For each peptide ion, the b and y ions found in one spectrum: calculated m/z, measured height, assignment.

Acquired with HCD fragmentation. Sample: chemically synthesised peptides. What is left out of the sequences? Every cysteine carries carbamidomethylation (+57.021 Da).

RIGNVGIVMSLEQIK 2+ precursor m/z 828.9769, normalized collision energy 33
147.113	525	y1
260.197	470	y2
355.719	28	b7^2+
388.255	231	y3
405.253	182	b8^2+
441.257	36	b4
470.773	144	b9^2+
514.289	225	b10^2+
517.298	176	y4
540.325	99	b5
570.832	31	b11^2+
597.347	61	b6
630.382	83	y5
635.353	136	b12^2+
699.382	82	b13^2+
710.431	527	b7
717.414	127	y6
755.924	100	b14^2+
809.499	560	b8
848.455	120	y7
940.540	458	b9
947.523	71	y8
1027.572	419	b10
1140.656	294	b11
1269.698	999	b12
1397.757	502	b13
1510.841	140	b14

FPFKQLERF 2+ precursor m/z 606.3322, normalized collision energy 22
166.086	457	y1
245.128	155	b2
322.187	61	y2
392.197	92	b3
451.230	35	y3
484.272	279	y7^2+
520.292	124	b4
523.793	331	b8^2+
532.798	999	y8^2+
564.314	61	y4
648.350	43	b5
692.373	355	y5
820.468	185	y6
890.477	70	b7
967.536	271	y7

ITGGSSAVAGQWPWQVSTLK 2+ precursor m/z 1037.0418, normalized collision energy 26
147.113	21	y1
260.197	28	y2
329.182	21	b4
361.245	89	y3
416.214	31	b5
448.277	300	y4
547.345	139	y5
574.283	144	b7
673.352	349	b8
675.404	83	y6
744.389	224	b9
801.410	32	b10
861.483	25	y7
929.469	270	b11
929.976	134	y18^2+
958.536	999	y8
980.500	62	y19^2+
1115.548	257	b12
1144.615	579	y9
1272.674	157	y10
1329.695	696	y11
1400.732	737	y12
1499.801	198	y13
1570.838	68	y14
1625.807	29	b16

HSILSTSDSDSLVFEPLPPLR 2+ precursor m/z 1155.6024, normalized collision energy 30
175.119	126	y1
225.098	999	b2
338.182	626	b3
385.256	40	y3
451.266	488	b4
482.309	616	y4
538.298	118	b5
639.346	36	b6
692.445	691	y6
726.378	35	b7
821.488	172	y7
841.405	176	b8
968.556	385	y8
1043.464	148	b10
1067.625	199	y9
1180.709	58	y10
1243.580	48	b12
1267.741	284	y11
1342.649	53	b13
1469.800	274	y13
1584.827	56	y14
1618.760	46	b15
1671.859	156	y15
1772.906	48	y16
1859.938	133	y17
1973.023	52	y18

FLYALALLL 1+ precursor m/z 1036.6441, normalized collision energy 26
424.223	166	b3
495.260	199	b4
608.344	338	b5
679.381	999	b6
792.465	958	b7
905.549	292	b8